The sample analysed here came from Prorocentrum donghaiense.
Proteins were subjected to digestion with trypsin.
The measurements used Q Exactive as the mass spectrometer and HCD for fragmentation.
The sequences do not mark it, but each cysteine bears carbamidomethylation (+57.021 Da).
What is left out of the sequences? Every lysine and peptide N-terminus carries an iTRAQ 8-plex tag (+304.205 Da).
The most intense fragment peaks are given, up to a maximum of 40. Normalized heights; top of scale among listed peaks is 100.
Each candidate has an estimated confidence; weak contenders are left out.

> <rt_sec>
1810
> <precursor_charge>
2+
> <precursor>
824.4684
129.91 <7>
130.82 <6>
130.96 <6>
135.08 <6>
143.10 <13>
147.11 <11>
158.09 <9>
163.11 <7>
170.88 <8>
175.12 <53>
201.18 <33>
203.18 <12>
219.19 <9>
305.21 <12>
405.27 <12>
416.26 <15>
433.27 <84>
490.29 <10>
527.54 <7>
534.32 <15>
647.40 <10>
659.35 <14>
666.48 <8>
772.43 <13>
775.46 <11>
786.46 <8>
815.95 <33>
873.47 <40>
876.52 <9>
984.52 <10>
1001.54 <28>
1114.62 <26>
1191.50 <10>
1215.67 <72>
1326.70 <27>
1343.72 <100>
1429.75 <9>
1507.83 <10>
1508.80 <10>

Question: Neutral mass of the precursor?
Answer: 1646.922 Da. Working: subtract the proton mass 1.00728 from the m/z, then multiply by 2.

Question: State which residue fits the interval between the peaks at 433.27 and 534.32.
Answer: The two peaks differ by 101.05; this matches threonine (T), residue mass 101.05.

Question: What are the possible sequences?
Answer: QTLQTINEQIR
Probability: 99%

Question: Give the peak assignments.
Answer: 158.09 y(1)-17, 175.12 y(1), 305.21 intact tag, 405.27 a(1), 416.26 y(3), 433.27 b(1), 534.32 b(2), 647.40 b(3), 659.35 y(5), 772.43 y(6), 775.46 b(4), 815.95 prec-17^2, 873.47 y(7), 984.52 y(8)-17, 1001.54 y(8), 1114.62 y(9), 1215.67 y(10)